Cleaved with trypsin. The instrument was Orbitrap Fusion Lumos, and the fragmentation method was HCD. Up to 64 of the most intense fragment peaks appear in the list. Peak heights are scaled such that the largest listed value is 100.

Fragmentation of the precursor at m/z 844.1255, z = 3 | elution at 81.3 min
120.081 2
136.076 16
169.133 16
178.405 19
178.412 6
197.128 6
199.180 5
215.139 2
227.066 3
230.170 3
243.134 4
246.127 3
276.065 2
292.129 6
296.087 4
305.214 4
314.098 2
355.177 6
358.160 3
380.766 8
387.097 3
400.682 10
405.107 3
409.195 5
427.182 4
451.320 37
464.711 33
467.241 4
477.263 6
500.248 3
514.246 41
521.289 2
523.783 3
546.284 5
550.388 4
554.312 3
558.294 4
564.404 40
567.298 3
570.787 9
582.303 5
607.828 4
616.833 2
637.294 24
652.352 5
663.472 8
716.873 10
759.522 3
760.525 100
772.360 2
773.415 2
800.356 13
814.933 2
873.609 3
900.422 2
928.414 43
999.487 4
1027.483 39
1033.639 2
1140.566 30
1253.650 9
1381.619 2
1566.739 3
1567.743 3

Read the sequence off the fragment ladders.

The 3+ precursor at m/z 844.1255 corresponds to a neutral mass of 2529.355 Da.

The y series is read from the C-terminus and starts from water plus a proton (19.018):
y1 451.320: +432.302 = K(+304.21)
y2 564.404: +113.084 = L/I
y3 663.472: +99.068 = V
y4 760.525: +97.053 = P
y5 873.609: +113.084 = L/I
y6 1033.639: +160.030 = C(+57.02)
Intact peptide (MH+) less the final y ion: 1496.72 = an open gap

b ions read from the N-terminal end; the starting point is a proton (1.007):
b2 477.263: +476.256 = a gap that could be D + G, after taking off the terminal +304.21
b3 637.294: +160.031 = C(+57.02)
b4 800.356: +163.062 = Y
b5 928.414: +128.058 = Q
b6 1027.483: +99.069 = V
b7 1140.566: +113.083 = L/I
b8 1253.650: +113.084 = L/I

Across the two ladders, b 1253.650 to the complement of y 1033.639: 244.08 = a gap that could be D + E, or M(+15.99) + P

These steps get as far as [476.256]C[Carbamidomethyl]YQVLL[244.08]C[Carbamidomethyl]LPVLK[TMTpro], leaving the gaps open. L = Leu or Ile.

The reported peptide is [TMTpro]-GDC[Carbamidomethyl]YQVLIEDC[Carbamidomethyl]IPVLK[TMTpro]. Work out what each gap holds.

The gap of 476.256 is [TMTpro]-GD, calculated 476.256.
The gap of 244.08 is ED, calculated 244.070.
The whole peptide comes to 2529.347 Da, against 2529.355 measured.

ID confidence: almost certain, 99%
Fragment assignments: 760.525 is y4 | 928.414 is b5 | 564.404 is y2 | 1027.483 is b6 | 451.320 is y1 | 1140.566 is b7 | 637.294 is b3 | 136.076 is Y immonium | 169.133 is int PV-CO | 800.356 is b4 | 1253.650 is b8 | 663.472 is y3 | 380.766 is y4++ | 197.128 is int PV | 292.129 is int YQ | 477.263 is b2 | 999.487 is a6 | 243.134 is int IE | 305.214 is intact tag | 873.609 is y5 | 358.160 is int IED | 405.107 is int EDC[Carbamidomethyl] | 387.097 is int EDC[Carbamidomethyl]-H2O | 900.422 is a5 | 276.065 is int DC[Carbamidomethyl] | 1033.639 is y6 | 215.139 is int IE-CO | 772.360 is a4